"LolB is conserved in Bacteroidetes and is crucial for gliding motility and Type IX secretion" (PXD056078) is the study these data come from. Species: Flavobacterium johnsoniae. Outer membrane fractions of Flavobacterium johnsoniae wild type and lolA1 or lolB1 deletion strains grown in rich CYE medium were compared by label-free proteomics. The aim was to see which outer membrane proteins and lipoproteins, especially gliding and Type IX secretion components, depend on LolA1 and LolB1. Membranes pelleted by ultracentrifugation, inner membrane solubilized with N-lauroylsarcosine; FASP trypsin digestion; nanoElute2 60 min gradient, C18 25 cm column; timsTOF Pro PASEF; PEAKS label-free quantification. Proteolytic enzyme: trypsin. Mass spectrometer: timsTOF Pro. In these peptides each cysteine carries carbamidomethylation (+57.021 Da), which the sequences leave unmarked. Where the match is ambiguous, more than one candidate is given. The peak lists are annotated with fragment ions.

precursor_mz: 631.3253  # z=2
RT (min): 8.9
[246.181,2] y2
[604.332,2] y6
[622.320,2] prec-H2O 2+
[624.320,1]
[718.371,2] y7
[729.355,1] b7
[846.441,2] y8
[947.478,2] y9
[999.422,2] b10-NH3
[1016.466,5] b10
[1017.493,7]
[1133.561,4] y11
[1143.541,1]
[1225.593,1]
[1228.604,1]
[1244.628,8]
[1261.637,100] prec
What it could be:
#1 KDATQNAATDVK - near certain
Modifications: none
Elemental formula: C51H88N16O21
Calculated monoisotopic mass: 1260.6310 Da
Precursor mass error: +4.0 ppm
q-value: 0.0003
Protein: Late embryogenesis abundant protein (SAMN05444388_101126, A0A1M6RQP1)
Residues: 65-76
Protein's organism: Flavobacterium johnsoniae